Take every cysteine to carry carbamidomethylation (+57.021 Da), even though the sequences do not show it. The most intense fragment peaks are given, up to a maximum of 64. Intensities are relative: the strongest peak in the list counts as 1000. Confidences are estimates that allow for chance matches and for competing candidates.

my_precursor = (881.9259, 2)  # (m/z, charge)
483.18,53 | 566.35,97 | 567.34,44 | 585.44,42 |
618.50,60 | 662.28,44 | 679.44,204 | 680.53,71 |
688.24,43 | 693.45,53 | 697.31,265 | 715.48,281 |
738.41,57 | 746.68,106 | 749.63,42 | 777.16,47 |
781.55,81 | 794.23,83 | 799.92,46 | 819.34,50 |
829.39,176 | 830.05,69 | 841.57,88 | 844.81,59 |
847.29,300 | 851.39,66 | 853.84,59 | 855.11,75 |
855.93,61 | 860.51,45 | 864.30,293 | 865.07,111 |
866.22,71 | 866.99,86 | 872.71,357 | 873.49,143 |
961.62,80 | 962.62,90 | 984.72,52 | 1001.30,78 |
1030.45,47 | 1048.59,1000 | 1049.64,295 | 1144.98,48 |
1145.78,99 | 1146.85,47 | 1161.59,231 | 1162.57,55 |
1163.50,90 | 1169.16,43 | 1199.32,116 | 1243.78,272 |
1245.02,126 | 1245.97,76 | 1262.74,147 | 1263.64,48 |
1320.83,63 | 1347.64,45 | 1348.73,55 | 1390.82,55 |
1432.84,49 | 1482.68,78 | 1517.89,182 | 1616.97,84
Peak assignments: 483.18: b5-H2O, 585.44: b6-NH3, 618.50: y6, 697.31: b7-H2O, 715.48: b7, 746.68: y14^2+, 829.39: y8-H2O, 847.29: y8, 872.71: p-H2O^2+, 961.62: y9, 1048.59: y10, 1049.64: y10 M+1, 1145.78: b11, 1146.85: b11 M+1, 1161.59: y11, 1162.57: y11 M+1, 1262.74: y12, 1263.64: y12 M+1, 1347.64: b13, 1390.82: y13, 1517.89: b15, 1616.97: b16 or y16-NH3
Best hit: EAATQTISNNDSDAVVK
Confidence: 99%
Modified residues: none
Molecular formula: C71H119N21O31
Precursor error: -0.5 ppm
Matched intensity: 54%
Bond coverage: 10 of 16
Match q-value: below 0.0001
Order taken from the database: E1-A3, N10-D11, S12-D13, A14-V15, V16-K17

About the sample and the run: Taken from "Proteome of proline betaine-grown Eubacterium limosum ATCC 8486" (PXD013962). Species: Eubacterium limosum. The proteins had been digested by trypsin. The instrument in this experiment was Orbitrap Fusion. MS2 resolution: low (0.5 m/z tolerance).